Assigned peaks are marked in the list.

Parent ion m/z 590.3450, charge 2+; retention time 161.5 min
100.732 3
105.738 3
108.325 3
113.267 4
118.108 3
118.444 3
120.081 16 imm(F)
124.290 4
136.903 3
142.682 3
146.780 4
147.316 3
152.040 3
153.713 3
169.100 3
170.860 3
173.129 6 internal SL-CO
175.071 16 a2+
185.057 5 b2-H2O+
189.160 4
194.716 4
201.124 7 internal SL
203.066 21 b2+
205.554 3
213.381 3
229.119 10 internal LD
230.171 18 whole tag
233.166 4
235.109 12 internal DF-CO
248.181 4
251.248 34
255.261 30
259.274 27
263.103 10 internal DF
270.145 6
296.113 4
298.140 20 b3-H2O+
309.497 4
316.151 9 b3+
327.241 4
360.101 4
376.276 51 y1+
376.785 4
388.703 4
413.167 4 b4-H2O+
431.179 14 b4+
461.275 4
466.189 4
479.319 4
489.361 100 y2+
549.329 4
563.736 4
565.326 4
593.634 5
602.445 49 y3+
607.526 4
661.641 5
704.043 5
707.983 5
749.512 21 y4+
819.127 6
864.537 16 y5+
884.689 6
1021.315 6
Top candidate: DSLDFILK[+229.1629]
Match probability: 0.99
Mods: a TMT 6/10/11-plex tag on K8
Chemical formula: C52[13C]4H91N10[15N]O16
Precursor mass error: +0.4 ppm
Explained intensity: 61%
Bond coverage: 6 of 7
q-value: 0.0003
Neutral mass: 1178.675 Da

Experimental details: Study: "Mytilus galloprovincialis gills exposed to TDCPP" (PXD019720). The sample was taken from Mytilus galloprovincialis. Sample conditions: run type: fraction series; material: gills; mixed conditions: control, solvent control (acetone) and TDCPP 10 µg/L at 7 and 28 days; extract: high pH reversed-phase peptide fraction; fraction: fraction 3. Proteins were proteolysed with trypsin. Acquired on LTQ Orbitrap Elite.